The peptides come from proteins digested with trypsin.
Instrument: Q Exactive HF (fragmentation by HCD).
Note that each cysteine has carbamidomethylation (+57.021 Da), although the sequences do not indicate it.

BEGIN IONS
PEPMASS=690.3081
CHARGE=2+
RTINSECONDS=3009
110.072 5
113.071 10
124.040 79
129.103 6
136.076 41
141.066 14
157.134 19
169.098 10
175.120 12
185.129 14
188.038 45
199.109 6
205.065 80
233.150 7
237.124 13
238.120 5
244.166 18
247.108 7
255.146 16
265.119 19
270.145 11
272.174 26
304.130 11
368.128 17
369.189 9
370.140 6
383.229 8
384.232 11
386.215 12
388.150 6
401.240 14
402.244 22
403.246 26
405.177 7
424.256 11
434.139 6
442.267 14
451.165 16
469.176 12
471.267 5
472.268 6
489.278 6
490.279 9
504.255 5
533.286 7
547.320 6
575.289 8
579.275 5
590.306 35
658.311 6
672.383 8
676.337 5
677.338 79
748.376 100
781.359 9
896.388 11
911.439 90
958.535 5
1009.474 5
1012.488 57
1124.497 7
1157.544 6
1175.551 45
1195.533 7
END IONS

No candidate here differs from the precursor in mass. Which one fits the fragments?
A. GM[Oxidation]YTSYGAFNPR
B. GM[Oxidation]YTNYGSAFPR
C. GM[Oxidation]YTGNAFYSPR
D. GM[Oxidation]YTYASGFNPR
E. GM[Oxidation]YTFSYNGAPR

D, GM[Oxidation]YTYASGFNPR. Compare the matched b and y ions: 10 for A, 9 for B, 8 for C, 13 for D and 9 for E.

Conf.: high, 99%
Identified fragments: 175.120 y1; 272.174 y2; 386.215 y3; 533.286 y4; 590.306 y5; 677.338 y6; 748.376 y7; 911.439 y8; 1012.488 y9; 1175.551 y10; 205.065 b2; 368.128 b3; 469.176 b4; 255.146 y2-NH3; 369.189 y3-NH3; 1157.544 y10-H2O; 579.275 y10-H2O²⁺; 141.066 b2-CH4SO; 304.130 b3-CH4SO; 405.177 b4-CH4SO; 451.165 b4-H2O; 658.311 p-CH4SO²⁺; 237.124 internal YT-CO; 247.108 internal YT-H2O; 265.119 internal YT; 136.076 imm Y
Likely also present: ALADLDNYNTNR, 2+, precursor 690.33. Ions: 185.129 b2; 504.255 y4; 781.359 y6; 896.388 y7; 1009.474 y8; 1124.497 y9; 1195.533 y10